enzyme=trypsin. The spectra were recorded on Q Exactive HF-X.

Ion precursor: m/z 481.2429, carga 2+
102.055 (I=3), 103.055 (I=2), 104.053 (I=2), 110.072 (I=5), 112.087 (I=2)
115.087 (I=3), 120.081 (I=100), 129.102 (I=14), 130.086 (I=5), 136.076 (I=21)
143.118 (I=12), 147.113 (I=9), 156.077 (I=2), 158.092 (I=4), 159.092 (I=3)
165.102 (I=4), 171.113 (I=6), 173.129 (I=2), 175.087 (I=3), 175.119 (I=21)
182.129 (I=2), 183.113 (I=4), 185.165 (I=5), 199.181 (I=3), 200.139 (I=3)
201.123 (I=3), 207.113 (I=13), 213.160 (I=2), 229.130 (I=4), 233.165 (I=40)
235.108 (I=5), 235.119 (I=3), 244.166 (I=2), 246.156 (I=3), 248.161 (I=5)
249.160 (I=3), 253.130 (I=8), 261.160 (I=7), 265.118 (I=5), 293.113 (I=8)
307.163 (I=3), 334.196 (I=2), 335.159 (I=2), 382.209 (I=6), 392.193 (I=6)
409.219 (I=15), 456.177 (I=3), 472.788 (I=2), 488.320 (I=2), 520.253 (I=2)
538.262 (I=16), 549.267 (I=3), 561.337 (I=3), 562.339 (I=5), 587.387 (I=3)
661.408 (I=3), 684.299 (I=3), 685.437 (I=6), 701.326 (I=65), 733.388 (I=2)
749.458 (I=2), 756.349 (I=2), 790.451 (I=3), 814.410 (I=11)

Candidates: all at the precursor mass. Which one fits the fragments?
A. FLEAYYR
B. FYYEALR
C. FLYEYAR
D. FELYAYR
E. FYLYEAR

C. The b and y ion matches total 4 for A, 2 for B, 7 for C, 3 for D and 4 for E.

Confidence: near certain, 99%
What each peak is:
175.119 y1
246.156 y2
409.219 y3
538.262 y4
701.326 y5
814.410 y6
261.160 b2
158.092 y1-17
229.130 y2-17
392.193 y3-17
520.253 y4-18
684.299 y5-17
233.165 a2
207.113 int(YA-28)
235.108 int(YA)
265.118 int(YE-28)
293.113 int(YE)
456.177 int(YEY)
102.055 Imm-E
112.087 Imm-R-17
120.081 Imm-F
136.076 Imm-Y